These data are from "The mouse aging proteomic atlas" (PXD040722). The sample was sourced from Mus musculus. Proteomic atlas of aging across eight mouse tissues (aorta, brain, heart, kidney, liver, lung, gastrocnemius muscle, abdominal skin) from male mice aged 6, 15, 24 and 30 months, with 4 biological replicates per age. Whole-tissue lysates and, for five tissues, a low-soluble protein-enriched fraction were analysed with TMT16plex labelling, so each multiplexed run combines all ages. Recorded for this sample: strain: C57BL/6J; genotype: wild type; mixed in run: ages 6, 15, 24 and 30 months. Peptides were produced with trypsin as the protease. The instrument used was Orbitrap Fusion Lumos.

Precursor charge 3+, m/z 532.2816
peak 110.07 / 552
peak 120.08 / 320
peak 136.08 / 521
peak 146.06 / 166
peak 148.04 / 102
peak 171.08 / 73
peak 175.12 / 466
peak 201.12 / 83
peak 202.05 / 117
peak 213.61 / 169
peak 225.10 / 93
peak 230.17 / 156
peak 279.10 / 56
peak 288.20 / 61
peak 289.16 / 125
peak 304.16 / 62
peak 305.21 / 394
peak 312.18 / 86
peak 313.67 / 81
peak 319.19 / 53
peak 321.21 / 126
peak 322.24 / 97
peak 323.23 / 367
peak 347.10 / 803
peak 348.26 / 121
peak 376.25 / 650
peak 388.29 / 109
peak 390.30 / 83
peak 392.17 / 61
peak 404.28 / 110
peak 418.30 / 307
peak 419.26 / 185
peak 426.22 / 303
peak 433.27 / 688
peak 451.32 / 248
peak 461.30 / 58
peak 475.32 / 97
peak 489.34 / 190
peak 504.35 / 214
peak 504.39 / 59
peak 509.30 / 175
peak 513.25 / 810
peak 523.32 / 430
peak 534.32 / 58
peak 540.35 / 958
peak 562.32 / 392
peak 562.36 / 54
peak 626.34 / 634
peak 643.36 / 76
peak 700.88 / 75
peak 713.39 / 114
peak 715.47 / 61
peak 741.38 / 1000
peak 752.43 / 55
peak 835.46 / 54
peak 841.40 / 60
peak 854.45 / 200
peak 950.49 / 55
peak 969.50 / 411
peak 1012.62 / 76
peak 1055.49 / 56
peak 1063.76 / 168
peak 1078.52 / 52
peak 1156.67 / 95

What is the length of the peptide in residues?
Length: 10 residues.

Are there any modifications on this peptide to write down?
Yes, report a TMTpro tag on the N-terminus and dioxidation on W3.

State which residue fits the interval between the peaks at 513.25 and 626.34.
Taking the difference yields 113.09, in agreement with leucine or isoleucine (L/I), residue mass 113.08.

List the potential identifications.
1) (+304.21)-AFW(+31.99)LDLSHNR	fairly confident, 90%

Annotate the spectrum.
110.07 (imm H); 120.08 (imm F); 175.12 (y1+); 201.12 (internal LS); 213.61 (y3++); 225.10 (internal SH); 289.16 (y2+); 305.21 (cleaved tag); 313.67 (y5++); 348.26 (a1+); 376.25 (b1+); 426.22 (y3+); 513.25 (y4+); 523.32 (b2+); 626.34 (y5+); 713.39 (a3+); 854.45 (y7+); 969.50 (b5+); 1055.49 (y8-NH3+)

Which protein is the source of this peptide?
Insulin-like growth factor-binding protein complex acid labile subunit (Igfals, P70389), residues 484 to 493; number of other genes with the same peptide: 1.

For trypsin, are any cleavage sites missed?
No site was missed.

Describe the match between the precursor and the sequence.
The computed m/z is 532.2814; the error is therefore +0.3 ppm.

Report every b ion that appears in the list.
b1, b2 and b5.